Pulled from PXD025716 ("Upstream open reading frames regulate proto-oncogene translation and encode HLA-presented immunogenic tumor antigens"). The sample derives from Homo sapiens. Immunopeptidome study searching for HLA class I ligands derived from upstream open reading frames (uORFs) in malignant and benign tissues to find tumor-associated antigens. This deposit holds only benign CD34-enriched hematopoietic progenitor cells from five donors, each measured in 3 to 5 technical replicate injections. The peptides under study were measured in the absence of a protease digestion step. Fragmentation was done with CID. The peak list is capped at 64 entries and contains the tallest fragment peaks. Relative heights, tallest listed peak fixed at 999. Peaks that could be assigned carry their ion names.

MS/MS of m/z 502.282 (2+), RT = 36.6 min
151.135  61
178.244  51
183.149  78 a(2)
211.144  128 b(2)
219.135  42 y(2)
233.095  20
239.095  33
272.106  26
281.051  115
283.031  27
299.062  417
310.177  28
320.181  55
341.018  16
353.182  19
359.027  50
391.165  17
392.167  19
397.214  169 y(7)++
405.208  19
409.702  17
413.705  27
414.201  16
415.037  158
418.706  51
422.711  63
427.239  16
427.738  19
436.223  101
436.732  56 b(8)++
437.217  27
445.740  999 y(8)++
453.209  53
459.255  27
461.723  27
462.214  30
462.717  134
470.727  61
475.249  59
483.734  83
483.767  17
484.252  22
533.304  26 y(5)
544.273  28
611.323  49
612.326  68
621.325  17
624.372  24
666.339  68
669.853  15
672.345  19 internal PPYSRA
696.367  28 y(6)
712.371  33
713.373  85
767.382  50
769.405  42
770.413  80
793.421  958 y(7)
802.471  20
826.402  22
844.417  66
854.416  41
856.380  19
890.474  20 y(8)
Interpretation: IPPYSRASL - confident
Theoretical neutral mass: 1002.5498 Da
Intensity explained: 48%
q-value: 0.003
Species: Homo sapiens
Neutral mass: 1002.549 Da
Order taken from the database: S5-A7